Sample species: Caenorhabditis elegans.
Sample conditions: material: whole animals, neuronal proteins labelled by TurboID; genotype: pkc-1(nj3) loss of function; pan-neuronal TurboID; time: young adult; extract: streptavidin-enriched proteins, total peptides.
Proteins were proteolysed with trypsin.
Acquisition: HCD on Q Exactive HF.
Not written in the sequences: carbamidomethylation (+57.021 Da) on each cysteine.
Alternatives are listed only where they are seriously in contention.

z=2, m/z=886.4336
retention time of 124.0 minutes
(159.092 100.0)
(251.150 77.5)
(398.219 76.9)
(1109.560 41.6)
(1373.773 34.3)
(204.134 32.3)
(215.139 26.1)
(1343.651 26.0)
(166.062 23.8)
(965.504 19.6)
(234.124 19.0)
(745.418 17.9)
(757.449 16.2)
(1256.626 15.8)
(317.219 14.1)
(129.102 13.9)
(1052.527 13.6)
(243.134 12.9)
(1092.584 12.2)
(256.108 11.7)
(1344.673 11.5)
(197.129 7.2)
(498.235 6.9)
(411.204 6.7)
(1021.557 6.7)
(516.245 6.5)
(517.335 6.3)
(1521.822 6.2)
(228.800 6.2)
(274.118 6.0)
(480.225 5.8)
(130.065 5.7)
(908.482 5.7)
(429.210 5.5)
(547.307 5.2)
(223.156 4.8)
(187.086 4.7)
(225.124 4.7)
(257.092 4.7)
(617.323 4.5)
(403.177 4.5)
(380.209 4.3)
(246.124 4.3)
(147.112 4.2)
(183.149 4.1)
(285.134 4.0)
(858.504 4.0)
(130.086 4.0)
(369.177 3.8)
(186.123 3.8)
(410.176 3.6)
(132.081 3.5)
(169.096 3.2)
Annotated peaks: 147.112: y1 +K; 204.134: y2 +G; 317.219: y3 +L; 517.335: y5 +SL; 745.418: y8 +GGN; 908.482: y9 +Y; 965.504: y10 +G; 1052.527: y11 +S; 1109.560: y12 +G; 1256.626: y13 +F; 1343.651: y14 +S; 243.134: b2 +EI; 429.210: b3 +W; 516.245: b4 +S; 129.102: y1-H2O; 130.086: y1-NH3; 186.123: y2-H2O; 225.124: b2-H2O; 411.204: b3-H2O; 498.235: b4-H2O; 215.139: a2; 246.124: internal-WS-CO; 256.108: internal-WS-H2O; 274.118: internal-WS; 159.092: imm(W)
Likeliest peptide: EIWSFGSGYGGNSLLGK (confidence 50%); else EIWSFGSGYGGNSILGK (confidence 50%)
I/L variants: identical fragment masses.
Precursor neutral mass: 1770.853 Da